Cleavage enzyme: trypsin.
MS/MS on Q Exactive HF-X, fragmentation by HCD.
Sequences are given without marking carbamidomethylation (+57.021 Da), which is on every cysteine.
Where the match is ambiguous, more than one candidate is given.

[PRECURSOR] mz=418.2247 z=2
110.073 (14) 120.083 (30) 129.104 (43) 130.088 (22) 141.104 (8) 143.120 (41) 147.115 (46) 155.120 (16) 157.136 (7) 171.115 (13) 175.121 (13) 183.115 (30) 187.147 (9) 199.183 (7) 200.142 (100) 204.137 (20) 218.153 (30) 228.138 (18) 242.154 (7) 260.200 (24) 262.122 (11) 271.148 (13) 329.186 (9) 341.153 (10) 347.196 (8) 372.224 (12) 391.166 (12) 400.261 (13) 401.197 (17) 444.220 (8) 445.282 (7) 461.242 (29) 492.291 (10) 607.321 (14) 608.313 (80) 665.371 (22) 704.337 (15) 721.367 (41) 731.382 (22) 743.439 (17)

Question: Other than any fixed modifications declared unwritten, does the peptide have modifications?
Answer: No, nothing to report.

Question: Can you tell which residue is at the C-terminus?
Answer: Lysine, written K.

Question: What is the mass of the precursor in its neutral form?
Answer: 834.435 Da. Working: subtract the proton mass 1.00728 from the m/z, then multiply by 2.

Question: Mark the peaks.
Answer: 120.083: imm. F | 129.104: y1-H2O | 130.088: y1-NH3 | 147.115: y1 | 200.142: a2 | 218.153: y2 | 228.138: b2 | 262.122: FN internal | 329.186: y3-H2O | 347.196: y3 | 391.166: FNE internal | 461.242: y4 | 608.313: y5

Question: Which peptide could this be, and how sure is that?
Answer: NLFNEAK
Match confidence: 0.99
Alternatives: n/a

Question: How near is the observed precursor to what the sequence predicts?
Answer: The m/z calculates to 418.2191, so the error is +13.5 ppm.

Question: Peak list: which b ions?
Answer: b2.